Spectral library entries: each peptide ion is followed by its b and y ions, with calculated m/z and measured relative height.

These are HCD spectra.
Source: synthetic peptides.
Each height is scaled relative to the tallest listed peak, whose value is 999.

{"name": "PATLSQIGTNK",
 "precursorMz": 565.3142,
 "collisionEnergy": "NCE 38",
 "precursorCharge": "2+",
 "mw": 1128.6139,
 "mass": [147.113, 169.097, 261.156, 270.145, 362.203, 419.225, 470.261, 532.309, 598.320, 660.367, 747.400, 860.484, 961.531, 1032.568],
 "ab": [126, 999, 336, 643, 168, 702, 38, 431, 55, 92, 550, 215, 329, 209],
 "label": ["y1", "b2", "y2", "b3", "y3", "y4", "b5", "y5", "b6", "y6", "y7", "y8", "y9", "y10"]}

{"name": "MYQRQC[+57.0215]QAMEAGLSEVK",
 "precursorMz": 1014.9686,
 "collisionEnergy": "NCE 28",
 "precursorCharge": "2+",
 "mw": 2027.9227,
 "mass": [147.113, 246.181, 375.224, 462.256, 632.361, 663.773, 699.292, 703.398, 707.329, 727.802, 784.344, 827.860, 941.916, 1197.496, 1326.539],
 "ab": [286, 999, 268, 968, 373, 300, 250, 744, 218, 692, 203, 213, 290, 295, 332],
 "label": ["y1", "y2", "y3", "y4", "y6", "b10(2+)", "b11(2+)", "y7", "b5", "b12(2+)", "b13(2+)", "b14(2+)", "b16(2+)", "b9", "b10"]}

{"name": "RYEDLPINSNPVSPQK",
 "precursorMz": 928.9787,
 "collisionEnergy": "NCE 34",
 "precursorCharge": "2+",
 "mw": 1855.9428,
 "mass": [147.113, 275.171, 372.224, 459.256, 564.241, 655.377, 677.325, 855.926, 887.462, 1001.505, 1180.632, 1202.580, 1293.716, 1398.701, 1485.733],
 "ab": [100, 116, 999, 453, 749, 267, 427, 83, 276, 141, 98, 699, 71, 252, 347],
 "label": ["y1", "y2", "y3", "y4", "b4", "y6", "b5", "b15(2+)", "b7", "b8", "y11", "b10", "y12", "b12", "b13"]}

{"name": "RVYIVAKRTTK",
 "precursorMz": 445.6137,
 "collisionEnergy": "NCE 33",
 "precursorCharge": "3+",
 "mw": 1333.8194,
 "mass": [147.113, 256.177, 352.724, 419.240, 493.817, 505.309, 532.324, 544.340, 631.393, 633.404, 702.430, 704.441, 803.510],
 "ab": [401, 130, 74, 800, 70, 183, 999, 47, 189, 280, 89, 627, 171],
 "label": ["y1", "b2", "y6(2+)", "b3", "b8(2+)", "y4", "b4", "b9(2+)", "b5", "y5", "b6", "y6", "y7"]}

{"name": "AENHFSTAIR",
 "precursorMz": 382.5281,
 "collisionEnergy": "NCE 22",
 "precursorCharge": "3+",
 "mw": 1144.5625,
 "mass": [144.605, 175.119, 180.124, 201.087, 226.598, 230.648, 274.164, 288.203, 300.132, 343.648, 347.698, 359.240, 394.172, 416.227, 452.189, 460.288, 473.249, 537.770, 547.320, 599.257, 686.289, 694.388, 787.337, 831.447],
 "ab": [4, 76, 24, 228, 19, 45, 4, 161, 23, 29, 12, 334, 11, 230, 80, 289, 999, 639, 325, 38, 49, 298, 22, 20],
 "label": ["y2(2+)", "y1", "y3(2+)", "b2", "b4(2+)", "y4(2+)", "y5(2+)", "y2", "b5(2+)", "b6(2+)", "y6(2+)", "y3", "b7(2+)", "y7(2+)", "b4", "y4", "y8(2+)", "y9(2+)", "y5", "b5", "b6", "y6", "b7", "y7"]}

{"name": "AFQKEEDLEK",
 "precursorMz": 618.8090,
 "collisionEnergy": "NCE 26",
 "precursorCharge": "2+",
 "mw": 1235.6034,
 "mass": [147.113, 219.113, 276.155, 347.171, 389.239, 509.756, 583.290, 633.309, 762.352, 848.378, 890.447, 961.463, 1018.505, 1090.505],
 "ab": [619, 404, 260, 418, 640, 851, 539, 245, 634, 474, 999, 135, 439, 387],
 "label": ["y1", "b2", "y2", "b3", "y3", "y8(2+)", "y9(2+)", "y5", "y6", "b7", "y7", "b8", "y8", "b9"]}

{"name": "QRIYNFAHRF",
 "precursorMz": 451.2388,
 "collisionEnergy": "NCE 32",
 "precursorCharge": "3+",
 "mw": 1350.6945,
 "mass": [166.086, 230.127, 265.645, 285.167, 322.187, 338.182, 339.180, 398.251, 459.246, 530.283, 561.314, 675.357, 677.352, 791.395, 822.426],
 "ab": [999, 184, 104, 126, 142, 60, 55, 110, 645, 484, 212, 544, 190, 101, 60],
 "label": ["y1", "y3(2+)", "y4(2+)", "b2", "y2", "b5(2+)", "y5(2+)", "b3", "y3", "y4", "b4", "b5", "y5", "y6", "b6"]}

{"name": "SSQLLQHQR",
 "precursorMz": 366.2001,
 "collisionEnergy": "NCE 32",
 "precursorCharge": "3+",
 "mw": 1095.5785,
 "mass": [175.071, 175.119, 220.622, 303.178, 341.193, 397.735, 440.236, 568.295, 681.379, 794.463],
 "ab": [86, 999, 89, 332, 138, 69, 459, 406, 398, 155],
 "label": ["b2", "y1", "y3(2+)", "y2", "y5(2+)", "y6(2+)", "y3", "y4", "y5", "y6"]}

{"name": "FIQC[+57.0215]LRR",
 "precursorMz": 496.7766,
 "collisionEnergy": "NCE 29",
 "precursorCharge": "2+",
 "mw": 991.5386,
 "mass": [175.119, 261.160, 302.671, 331.220, 366.700, 389.218, 423.242, 444.304, 549.249, 604.335, 732.393, 818.434],
 "ab": [999, 390, 29, 40, 369, 132, 255, 36, 34, 219, 292, 442],
 "label": ["y1", "b2", "y4(2+)", "y2", "y5(2+)", "b3", "y6(2+)", "y3", "b4", "y4", "y5", "b6"]}

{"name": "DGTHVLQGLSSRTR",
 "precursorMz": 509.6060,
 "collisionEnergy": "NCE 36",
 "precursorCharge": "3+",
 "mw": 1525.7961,
 "mass": [173.056, 175.119, 276.167, 360.212, 388.722, 411.162, 452.752, 509.294, 510.231, 519.300, 558.828, 606.332, 623.315, 627.357, 677.881, 776.437, 808.395, 1017.580],
 "ab": [30, 90, 40, 10, 73, 161, 195, 999, 41, 10, 944, 47, 16, 293, 18, 73, 32, 18],
 "label": ["b2", "y1", "y2", "y6(2+)", "y7(2+)", "b4", "y8(2+)", "y9(2+)", "b5", "y4", "y10(2+)", "y5", "b6", "y11(2+)", "y12(2+)", "y7", "b8", "y9"]}

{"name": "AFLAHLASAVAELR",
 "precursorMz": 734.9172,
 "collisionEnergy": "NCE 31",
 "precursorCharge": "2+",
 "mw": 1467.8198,
 "mass": [175.119, 219.113, 288.203, 332.197, 403.234, 417.246, 441.745, 488.283, 491.279, 526.798, 533.804, 540.293, 569.322, 587.351, 625.864, 653.377, 658.388, 699.399, 724.414, 745.420, 811.446, 816.457, 882.483, 929.541, 981.552, 1052.589, 1066.600, 1137.637, 1181.631, 1250.722, 1294.715],
 "ab": [145, 509, 367, 427, 94, 31, 3, 85, 2, 3, 518, 389, 145, 86, 105, 258, 110, 41, 87, 364, 25, 999, 21, 674, 25, 15, 348, 163, 20, 38, 5],
 "label": ["y1", "b2", "y2", "b3", "b4", "y3", "b9(2+)", "y4", "b10(2+)", "b11(2+)", "y10(2+)", "b5", "y11(2+)", "y5", "y12(2+)", "b6", "y6", "y13(2+)", "b7", "y7", "b8", "y8", "b9", "y9", "b10", "b11", "y10", "y11", "b12", "y12", "b13"]}

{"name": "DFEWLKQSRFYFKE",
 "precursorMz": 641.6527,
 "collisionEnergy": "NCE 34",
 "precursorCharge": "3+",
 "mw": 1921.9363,
 "mass": [148.060, 263.103, 276.155, 392.145, 423.224, 488.748, 552.777, 578.225, 586.287, 595.801, 616.825, 669.336, 673.367, 691.309, 733.356, 750.867, 766.406, 824.401, 830.928, 888.449, 889.457, 976.489, 1104.547, 1232.642, 1345.726],
 "ab": [817, 999, 400, 732, 142, 33, 120, 175, 54, 105, 516, 62, 422, 55, 33, 84, 539, 71, 383, 109, 54, 139, 220, 143, 34],
 "label": ["y1", "b2", "y2", "b3", "y3", "y7(2+)", "y8(2+)", "b4", "y4", "b9(2+)", "y9(2+)", "b10(2+)", "y10(2+)", "b5", "y5", "b11(2+)", "y11(2+)", "b12(2+)", "y12(2+)", "b13(2+)", "y6", "y7", "y8", "y9", "y10"]}